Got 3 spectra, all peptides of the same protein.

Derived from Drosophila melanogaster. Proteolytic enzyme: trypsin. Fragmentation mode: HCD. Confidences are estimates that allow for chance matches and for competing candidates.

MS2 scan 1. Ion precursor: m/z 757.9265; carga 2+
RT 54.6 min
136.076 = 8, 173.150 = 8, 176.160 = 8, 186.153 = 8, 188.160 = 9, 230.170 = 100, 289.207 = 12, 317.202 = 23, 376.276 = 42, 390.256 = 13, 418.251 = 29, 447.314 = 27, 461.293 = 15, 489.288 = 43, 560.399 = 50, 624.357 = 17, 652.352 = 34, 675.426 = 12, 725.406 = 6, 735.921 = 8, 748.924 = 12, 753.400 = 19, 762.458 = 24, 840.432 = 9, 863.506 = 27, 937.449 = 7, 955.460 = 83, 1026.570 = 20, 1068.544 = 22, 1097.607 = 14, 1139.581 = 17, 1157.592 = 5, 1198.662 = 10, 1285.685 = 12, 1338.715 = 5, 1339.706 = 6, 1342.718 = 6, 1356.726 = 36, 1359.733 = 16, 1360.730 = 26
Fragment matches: y(1)+ at 376.276; y(2)+ at 447.314; y(3)+ at 560.399; y(4)+ at 675.426; y(5)+ at 762.458; y(6)+ at 863.506; y(7)+ at 1026.570; y(8)+ at 1097.607; y(9)+ at 1198.662; b(1)+ at 317.202; b(2)+ at 418.251; b(3)+ at 489.288; b(4)+ at 652.352; b(5)+ at 753.400; b(6)+ at 840.432; b(7)+ at 955.460; b(8)+ at 1068.544; b(9)+ at 1139.581; b(7)-H2O+ at 937.449; a(1)+ at 289.207; a(2)+ at 390.256; a(3)+ at 461.293; a(4)+ at 624.357; a(5)+ at 725.406; prec-H2O++ at 748.924; immonium Y at 136.076; cleaved tag at 230.170
Putative peptide: (+229.16)-STAYTSDLAK(+229.16) (confident)

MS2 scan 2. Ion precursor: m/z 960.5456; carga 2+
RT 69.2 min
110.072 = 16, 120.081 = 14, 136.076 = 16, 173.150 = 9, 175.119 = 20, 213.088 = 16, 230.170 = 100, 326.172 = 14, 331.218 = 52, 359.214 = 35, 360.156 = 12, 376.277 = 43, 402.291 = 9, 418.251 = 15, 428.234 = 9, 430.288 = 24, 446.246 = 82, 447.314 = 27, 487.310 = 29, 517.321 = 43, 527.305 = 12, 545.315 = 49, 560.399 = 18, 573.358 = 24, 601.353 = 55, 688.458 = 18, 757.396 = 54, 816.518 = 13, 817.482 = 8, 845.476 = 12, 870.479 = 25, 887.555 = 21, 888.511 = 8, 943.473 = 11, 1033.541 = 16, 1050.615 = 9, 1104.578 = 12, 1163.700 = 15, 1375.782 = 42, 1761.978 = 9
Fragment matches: y(1)+ at 376.277; y(2)+ at 447.314; y(3)+ at 560.399; y(4)+ at 688.458; y(5)+ at 816.518; y(6)+ at 887.555; y(7)+ at 1050.615; y(8)+ at 1163.700; y(10)+ at 1375.782; b(1)+ at 359.214; b(2)+ at 446.246; b(3)+ at 545.315; b(5)+ at 757.396; b(6)+ at 870.479; b(7)+ at 1033.541; b(8)+ at 1104.578; y(2)-NH3+ at 430.288; b(2)-H2O+ at 428.234; b(3)-H2O+ at 527.305; a(1)+ at 331.218; a(2)+ at 418.251; a(3)+ at 517.321; PD internal at 213.088; PDL internal at 326.172; immonium Y at 136.076; cleaved tag at 230.170
Putative peptide: (+229.16)-ESVPDLYAQQLAK(+229.16) (confident)

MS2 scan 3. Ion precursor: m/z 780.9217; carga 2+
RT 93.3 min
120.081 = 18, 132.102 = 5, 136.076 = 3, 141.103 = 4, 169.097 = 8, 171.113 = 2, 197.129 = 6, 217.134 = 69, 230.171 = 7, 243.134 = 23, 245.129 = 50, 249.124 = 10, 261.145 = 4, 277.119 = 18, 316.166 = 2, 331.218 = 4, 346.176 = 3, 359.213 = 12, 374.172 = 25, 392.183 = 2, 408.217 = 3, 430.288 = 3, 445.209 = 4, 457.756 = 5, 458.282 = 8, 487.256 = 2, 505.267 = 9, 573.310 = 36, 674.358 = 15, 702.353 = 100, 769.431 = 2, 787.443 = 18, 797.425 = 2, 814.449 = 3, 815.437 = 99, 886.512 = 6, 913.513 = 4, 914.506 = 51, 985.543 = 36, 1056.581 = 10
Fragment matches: y(1)+ at 132.102; y(2)+ at 261.145; y(3)+ at 408.217; y(4)+ at 505.267; b(1)+ at 359.213; b(2)+ at 458.282; b(3)+ at 573.310; b(4)+ at 702.353; b(5)+ at 815.437; b(6)+ at 914.506; b(7)+ at 985.543; b(8)+ at 1056.581; y(2)-H2O+ at 243.134; y(4)-H2O+ at 487.256; b(5)-H2O+ at 797.425; a(1)+ at 331.218; a(2)+ at 430.288; a(4)+ at 674.358; a(5)+ at 787.443; a(6)+ at 886.512; AP-CO internal at 141.103; AP internal at 169.097; VA internal at 171.113; PF-CO internal at 217.134; PF internal at 245.129; FE-CO internal at 249.124; FE internal at 277.119; APF internal at 316.166; PFE internal at 374.172; APFE internal at 445.209; immonium F at 120.081; cleaved tag at 230.171
Putative peptide: (+229.16)-EVDEIVAAPFEL (confident)

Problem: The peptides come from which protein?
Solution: Probable 2-oxoadipate dehydrogenase complex component E1 homolog (Oadh, Q9VA02).

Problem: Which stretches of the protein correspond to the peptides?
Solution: STAYTSDLAK (379-388), ESVPDLYAQQLAK (456-468), EVDEIVAAPFEL (908-919).

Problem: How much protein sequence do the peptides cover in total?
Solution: 35 of 919 residues covered (4%).